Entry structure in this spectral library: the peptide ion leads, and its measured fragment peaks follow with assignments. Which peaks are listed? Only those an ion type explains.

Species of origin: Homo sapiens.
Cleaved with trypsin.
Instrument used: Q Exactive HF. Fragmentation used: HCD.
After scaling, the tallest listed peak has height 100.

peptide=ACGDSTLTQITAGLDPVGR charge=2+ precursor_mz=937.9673
428.262   100 [y4]
885.481   71 [y9]
1227.674   61 [y12]
998.563   35 [y10]
713.403   28 [y7]
784.433   23 [y8]
175.120   18 [y1]
543.292   15 [y5]
1340.757   14 [y13]
232.140   13 [y2]
101.072   12 [Imm-Q]
630.257   9 [b7-H2O]
215.139   9 [internal-TL]
347.102   8 [b4]
731.304   8 [b8-H2O]
877.375   7 [b9]
1109.588   7 [y11-NH3]
990.451   6 [b10]
859.359   6 [b9-H2O]
Est. probability: 99%

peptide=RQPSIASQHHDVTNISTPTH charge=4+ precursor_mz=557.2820
354.177   100 [y3]
786.389   97 [b14^2]
156.077   88 [y1]
629.309   84 [b11^2]
542.258   63 [y5]
720.362   43 [b13-H2O^2]
678.842   41 [b12^2]
185.128   40 [internal-IA]
110.072   35 [Imm-H]
455.227   28 [y4]
777.881   25 [b14-NH3^2]
777.389   24 [b14-H2O^2]
582.339   23 [b5]
419.875   23 [b11^3]
469.253   21 [b4]
1005.520   20 [b9]
524.592   20 [b14^3]
157.134   20 [internal-IA-CO]
257.124   16 [y2]
171.113   15 [internal-TP-CO]
729.362   13 [b13^2]
868.453   12 [b8]
285.164   11 [b2]
655.339   11 [y6]
452.893   11 [b12^3]
769.372   10 [y7]
199.107   10 [internal-TP]
571.786   10 [b10^2]
679.833   10 [y12^2]
778.869   10 [y14-NH3^2]
525.254   9 [y14^3]
524.243   9 [y5-H2O]
336.164   9 [y3-H2O]
Est. probability: 99%

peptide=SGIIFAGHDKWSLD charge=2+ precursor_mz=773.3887
258.145   100 [b3]
120.081   45 [Imm-F]
110.072   37 [Imm-H]
159.092   33 [Imm-W]
1175.542   23 [y10]
1028.473   19 [y9]
371.229   17 [b4]
247.129   12 [y2]
957.436   11 [y8]
1010.461   11 [y9-H2O]
900.420   11 [y7]
648.325   11 [y5]
783.418   9 [b8]
644.819   9 [y11^2]
240.135   8 [b3-H2O]
230.148   8 [a3]
Est. probability: 99%